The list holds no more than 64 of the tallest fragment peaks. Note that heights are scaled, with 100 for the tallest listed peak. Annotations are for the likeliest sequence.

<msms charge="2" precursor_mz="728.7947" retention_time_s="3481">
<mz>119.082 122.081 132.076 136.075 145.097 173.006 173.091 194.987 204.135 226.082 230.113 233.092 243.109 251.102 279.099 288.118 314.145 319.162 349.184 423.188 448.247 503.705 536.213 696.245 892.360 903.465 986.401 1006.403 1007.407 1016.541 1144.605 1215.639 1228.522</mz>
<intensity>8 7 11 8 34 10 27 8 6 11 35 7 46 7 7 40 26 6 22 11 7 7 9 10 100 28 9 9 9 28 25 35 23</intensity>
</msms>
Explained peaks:
892.360: y_8
288.118: b_3
145.097: a_2
173.091: b_2
696.245: y_6
1007.407: y_9 iso1
536.213: y_5
1006.403: y_9
136.075: imm. Y
503.705: y_9++
204.135: y_2
319.162: y_3
Candidates:
* TADYNPVC[+57.0215]GC[+57.0215]DGK	99%
Modified residues: carbamidomethylation on C8 and carbamidomethylation on C10
Molecular formula: C58H89N17O23S2
Monoisotopic mass: 1455.5759 Da
Precursor error: -0.7 ppm
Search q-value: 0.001
Observed mass: 1455.575 Da
Peptide ends: one end was not made by the enzyme

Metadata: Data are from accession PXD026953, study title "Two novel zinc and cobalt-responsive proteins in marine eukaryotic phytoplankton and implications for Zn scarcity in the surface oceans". Peptides were generated by digestion with trypsin. Instrument used: Q Exactive.